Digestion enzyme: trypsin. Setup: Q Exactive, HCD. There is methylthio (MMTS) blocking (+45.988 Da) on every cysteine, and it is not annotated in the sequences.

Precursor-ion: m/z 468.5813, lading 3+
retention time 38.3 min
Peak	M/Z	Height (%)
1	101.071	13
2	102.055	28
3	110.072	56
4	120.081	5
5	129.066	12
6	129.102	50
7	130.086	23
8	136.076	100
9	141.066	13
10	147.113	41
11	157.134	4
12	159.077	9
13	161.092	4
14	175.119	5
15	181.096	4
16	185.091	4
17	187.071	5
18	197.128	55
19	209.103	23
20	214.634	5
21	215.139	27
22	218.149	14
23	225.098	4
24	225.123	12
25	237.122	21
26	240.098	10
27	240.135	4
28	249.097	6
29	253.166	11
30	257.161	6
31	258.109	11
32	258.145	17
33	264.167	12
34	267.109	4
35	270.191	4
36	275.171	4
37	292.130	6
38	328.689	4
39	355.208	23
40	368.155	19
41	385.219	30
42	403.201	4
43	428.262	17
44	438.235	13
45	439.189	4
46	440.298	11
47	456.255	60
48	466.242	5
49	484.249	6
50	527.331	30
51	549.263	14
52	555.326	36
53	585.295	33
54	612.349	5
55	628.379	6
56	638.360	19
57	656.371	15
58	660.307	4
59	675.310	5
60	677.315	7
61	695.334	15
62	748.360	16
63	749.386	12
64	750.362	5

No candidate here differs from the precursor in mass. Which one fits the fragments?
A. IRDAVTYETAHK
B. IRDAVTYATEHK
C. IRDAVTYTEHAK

Answer: C
Tally of matched b and y ions: 10 for A, 9 for B and 12 for C.

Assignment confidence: very strong
Ions assigned: 102.055 -> Imm-E, 110.072 -> Imm-H, 129.102 -> y1-H2O, 130.086 -> y1-NH3, 136.076 -> Imm-Y, 147.113 -> y1, 159.077 -> internal DA-CO, 187.071 -> internal DA, 209.103 -> internal HA, 218.149 -> y2, 249.097 -> internal EH-H2O, 253.166 -> b2-NH3, 267.109 -> internal EH, 270.191 -> b2, 328.689 -> b6(2+), 355.208 -> y3, 368.155 -> internal TEH, 385.219 -> b3, 428.262 -> a4, 439.189 -> internal TEHA, 456.255 -> b4, 466.242 -> y4-H2O, 484.249 -> y4, 527.331 -> a5, 555.326 -> b5, 585.295 -> y5, 628.379 -> a6, 638.360 -> b6-H2O, 656.371 -> b6, 748.360 -> y6